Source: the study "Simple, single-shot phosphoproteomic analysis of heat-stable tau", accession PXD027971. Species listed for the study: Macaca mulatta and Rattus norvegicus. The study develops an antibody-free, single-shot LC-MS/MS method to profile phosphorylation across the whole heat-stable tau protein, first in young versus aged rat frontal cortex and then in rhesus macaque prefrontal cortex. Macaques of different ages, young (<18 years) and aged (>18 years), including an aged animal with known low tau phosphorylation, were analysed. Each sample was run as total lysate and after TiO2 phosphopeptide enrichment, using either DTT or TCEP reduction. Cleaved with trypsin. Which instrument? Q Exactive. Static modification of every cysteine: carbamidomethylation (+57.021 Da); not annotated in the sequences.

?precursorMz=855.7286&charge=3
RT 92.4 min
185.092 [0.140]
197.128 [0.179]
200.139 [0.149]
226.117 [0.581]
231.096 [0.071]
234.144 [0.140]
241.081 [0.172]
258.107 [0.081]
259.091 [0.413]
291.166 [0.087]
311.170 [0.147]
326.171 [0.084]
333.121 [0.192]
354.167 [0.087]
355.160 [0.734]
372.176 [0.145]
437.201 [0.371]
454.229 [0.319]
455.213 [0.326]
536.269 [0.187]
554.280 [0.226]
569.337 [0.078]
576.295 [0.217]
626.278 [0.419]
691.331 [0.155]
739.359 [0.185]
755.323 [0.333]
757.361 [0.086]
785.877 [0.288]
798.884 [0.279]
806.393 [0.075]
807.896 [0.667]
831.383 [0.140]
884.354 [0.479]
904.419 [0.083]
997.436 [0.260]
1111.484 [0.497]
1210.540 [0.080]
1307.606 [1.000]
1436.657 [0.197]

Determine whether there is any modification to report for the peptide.
Yes, this peptide has oxidation on M8.

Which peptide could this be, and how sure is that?
EEITVQGM(ox)PQEPVNIEEGDGYSK
Estimated confidence: almost certain, 99%

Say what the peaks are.
y2	234.144
y4	454.229
y6	626.278
y7	755.323
y8	884.354
y9	997.436
y10	1111.484
y11	1210.540
y12	1307.606
y13	1436.657
y15++	831.383
b2	259.091
b3	372.176
b7	757.361
b8	904.419
y4-NH3	437.201
b2-H2O	241.081
b3-H2O	354.167
b4-H2O	455.213
b5-H2O	554.280
b7-H2O	739.359
a2	231.096
int PV	197.128
int PQ	226.117
int QE	258.107
int PVN	311.170
int EPV	326.171
int QGM(ox)	333.121
int PQE	355.160